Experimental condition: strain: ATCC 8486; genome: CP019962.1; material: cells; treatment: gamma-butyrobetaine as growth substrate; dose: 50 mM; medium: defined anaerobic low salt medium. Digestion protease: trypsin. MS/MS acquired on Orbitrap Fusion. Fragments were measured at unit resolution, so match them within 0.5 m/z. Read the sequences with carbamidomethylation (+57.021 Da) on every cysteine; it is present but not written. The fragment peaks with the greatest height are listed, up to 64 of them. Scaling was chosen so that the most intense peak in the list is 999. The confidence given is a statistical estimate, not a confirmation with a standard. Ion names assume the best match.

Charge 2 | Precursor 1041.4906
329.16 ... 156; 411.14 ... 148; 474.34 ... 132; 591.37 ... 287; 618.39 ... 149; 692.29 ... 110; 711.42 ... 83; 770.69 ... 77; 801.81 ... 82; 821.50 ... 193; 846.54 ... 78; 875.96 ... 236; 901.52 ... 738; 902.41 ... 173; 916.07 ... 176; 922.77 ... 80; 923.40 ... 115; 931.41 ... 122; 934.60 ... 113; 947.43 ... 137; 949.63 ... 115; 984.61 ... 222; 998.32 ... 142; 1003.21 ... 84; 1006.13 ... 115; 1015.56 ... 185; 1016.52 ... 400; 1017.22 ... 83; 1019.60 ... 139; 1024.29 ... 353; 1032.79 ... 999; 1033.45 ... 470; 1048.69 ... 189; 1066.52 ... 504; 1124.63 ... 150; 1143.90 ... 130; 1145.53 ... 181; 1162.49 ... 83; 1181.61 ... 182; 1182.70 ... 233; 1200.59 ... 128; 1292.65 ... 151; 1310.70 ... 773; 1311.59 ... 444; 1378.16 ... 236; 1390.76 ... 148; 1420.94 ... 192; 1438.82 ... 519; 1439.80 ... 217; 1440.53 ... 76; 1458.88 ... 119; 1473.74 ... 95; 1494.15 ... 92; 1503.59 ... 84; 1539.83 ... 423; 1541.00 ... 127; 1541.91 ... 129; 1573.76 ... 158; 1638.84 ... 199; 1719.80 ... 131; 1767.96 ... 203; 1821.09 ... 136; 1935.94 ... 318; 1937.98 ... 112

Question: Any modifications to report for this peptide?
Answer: No, there is none to report.

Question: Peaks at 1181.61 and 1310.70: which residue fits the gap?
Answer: A gap of 129.09 fits glutamate (E), residue mass 129.04.

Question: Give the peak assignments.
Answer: 591.37 is y5; 692.29 is y6; 821.50 is y7; 1066.52 is y10; 1181.61 is y11; 1310.70 is y12; 1438.82 is y13; 1539.83 is y14; 770.69 is y14^2; 1638.84 is y15; 1767.96 is y16; 984.61 is y18^2; 901.52 is b8; 1016.52 is b9; 1390.76 is b13; 1719.80 is b16; 1935.94 is b18; 474.34 is y4-H2O; 1292.65 is y12-H2O; 1473.74 is b14-H2O; 1573.76 is b15-NH3; 1032.79 is prec-H2O^2; 1033.45 is prec-NH3^2; 902.41 is b8 13C; 1311.59 is y12 13C; 1439.80 is y13 13C; 1541.00 is y14 13C

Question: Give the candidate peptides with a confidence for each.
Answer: NTVEVTKEDGSTETVETDK (prob. 99%)

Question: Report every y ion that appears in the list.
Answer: y5, y6, y7, y10, y11, y12, y13, y14, y15, y16 and y18.

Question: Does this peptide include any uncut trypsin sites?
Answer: Uncut after K7; total 1.